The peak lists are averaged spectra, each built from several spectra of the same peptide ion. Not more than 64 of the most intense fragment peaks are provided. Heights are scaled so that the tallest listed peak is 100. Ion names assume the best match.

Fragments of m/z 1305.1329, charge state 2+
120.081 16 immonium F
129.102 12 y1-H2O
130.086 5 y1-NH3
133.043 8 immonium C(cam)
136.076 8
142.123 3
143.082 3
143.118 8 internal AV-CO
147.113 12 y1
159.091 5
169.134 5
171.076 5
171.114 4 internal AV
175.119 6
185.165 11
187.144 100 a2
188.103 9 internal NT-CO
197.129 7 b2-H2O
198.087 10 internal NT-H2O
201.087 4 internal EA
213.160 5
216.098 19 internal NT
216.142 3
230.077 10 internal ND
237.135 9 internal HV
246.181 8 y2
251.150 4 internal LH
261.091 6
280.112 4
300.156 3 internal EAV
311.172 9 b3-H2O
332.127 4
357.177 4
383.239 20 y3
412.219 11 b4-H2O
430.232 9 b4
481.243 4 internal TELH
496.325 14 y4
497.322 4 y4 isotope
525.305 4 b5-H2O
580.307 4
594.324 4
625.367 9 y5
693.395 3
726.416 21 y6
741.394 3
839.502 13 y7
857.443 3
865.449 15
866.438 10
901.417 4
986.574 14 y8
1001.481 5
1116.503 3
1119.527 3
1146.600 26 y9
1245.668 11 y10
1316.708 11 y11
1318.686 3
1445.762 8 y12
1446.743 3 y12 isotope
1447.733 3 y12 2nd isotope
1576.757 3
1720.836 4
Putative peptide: TINTLNDTGSM[+15.9949]EAVC[+57.0215]FLTELHVK - 0.99
Modified residues: oxidation on M11 and carbamidomethylation on C15; Calculated monoisotopic mass: 2608.2513 Da; From protein: Cytosol aminopeptidase (pepA, P68767); Protein positions: 96-118; Taxon: Escherichia coli; Order taken from the database: T1-T4, L5-M11

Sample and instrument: Organism(s): Escherichia coli. Fragmentation was carried out by HCD.